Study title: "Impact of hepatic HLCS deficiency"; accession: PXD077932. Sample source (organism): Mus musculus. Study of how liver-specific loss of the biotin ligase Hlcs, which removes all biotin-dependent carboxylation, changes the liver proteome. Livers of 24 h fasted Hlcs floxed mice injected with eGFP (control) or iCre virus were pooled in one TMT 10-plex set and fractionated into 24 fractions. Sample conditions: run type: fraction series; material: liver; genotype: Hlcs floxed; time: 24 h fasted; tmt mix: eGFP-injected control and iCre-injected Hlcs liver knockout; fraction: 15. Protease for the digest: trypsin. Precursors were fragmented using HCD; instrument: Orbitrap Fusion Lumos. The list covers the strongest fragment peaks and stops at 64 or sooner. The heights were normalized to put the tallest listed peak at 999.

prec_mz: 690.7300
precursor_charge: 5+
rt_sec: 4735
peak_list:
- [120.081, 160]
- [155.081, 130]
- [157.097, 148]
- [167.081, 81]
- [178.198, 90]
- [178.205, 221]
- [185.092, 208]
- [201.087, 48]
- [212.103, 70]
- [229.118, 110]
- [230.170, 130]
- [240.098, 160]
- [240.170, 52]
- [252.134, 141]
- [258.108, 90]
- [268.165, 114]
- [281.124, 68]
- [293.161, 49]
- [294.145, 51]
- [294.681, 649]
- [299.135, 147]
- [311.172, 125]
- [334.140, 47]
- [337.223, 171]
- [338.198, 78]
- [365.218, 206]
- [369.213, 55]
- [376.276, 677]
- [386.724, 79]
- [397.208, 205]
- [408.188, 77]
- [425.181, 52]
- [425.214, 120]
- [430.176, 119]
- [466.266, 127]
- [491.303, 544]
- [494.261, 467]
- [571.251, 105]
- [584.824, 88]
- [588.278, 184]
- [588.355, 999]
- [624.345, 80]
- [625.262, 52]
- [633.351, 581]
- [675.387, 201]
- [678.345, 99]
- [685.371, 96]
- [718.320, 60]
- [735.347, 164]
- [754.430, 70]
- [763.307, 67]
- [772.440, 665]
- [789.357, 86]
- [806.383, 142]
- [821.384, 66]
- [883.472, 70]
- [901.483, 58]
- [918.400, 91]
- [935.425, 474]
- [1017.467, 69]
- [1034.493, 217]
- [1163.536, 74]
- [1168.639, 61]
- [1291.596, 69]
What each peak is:
120.08	imm F
155.08	int PG
157.10	int PS-CO
167.08	int PS-H2O
185.09	int PS
201.09	int AE
212.10	b2
229.12	int EV
230.17	whole tag
240.10	int EQ-H2O
252.13	int PPG
258.11	int EQ
268.17	int PGI
281.12	int PSN-H2O
293.16	b3-H2O
294.15	b3-NH3
294.68	y3(2+)
299.14	int PSN
311.17	b3
334.14	int AFD
338.20	y4(2+)
365.22	int PPGI
376.28	y1
386.72	y5(2+)
397.21	int PGIE
408.19	b4-NH3
425.18	int NYF
425.21	b4
430.18	int PSNM
491.30	y2
494.26	int PPGIE
571.25	b5-NH3
584.82	y9(2+)
588.28	b5
588.36	y3
624.35	y10-H2O(2+)
633.35	y10(2+)
675.39	y4
718.32	b6-NH3
735.35	b6
754.43	y5-H2O
772.44	y5
789.36	b7-NH3
806.38	b7
883.47	y6-H2O
901.48	y6
918.40	b8-NH3
935.43	b8
1017.47	b9-NH3
1034.49	b9
1163.54	b10
1168.64	y9
1291.60	b11
Best hit: NPVNYFAEVEQMAFDPSNMPPGIEPSPDK[+229.1629]
Match confidence: confident
Mods: a TMT 6/10/11-plex tag on K29
Precursor error: -0.6 ppm
Protein: Catalase (Cat, P24270)
Observed mass: 3448.614 Da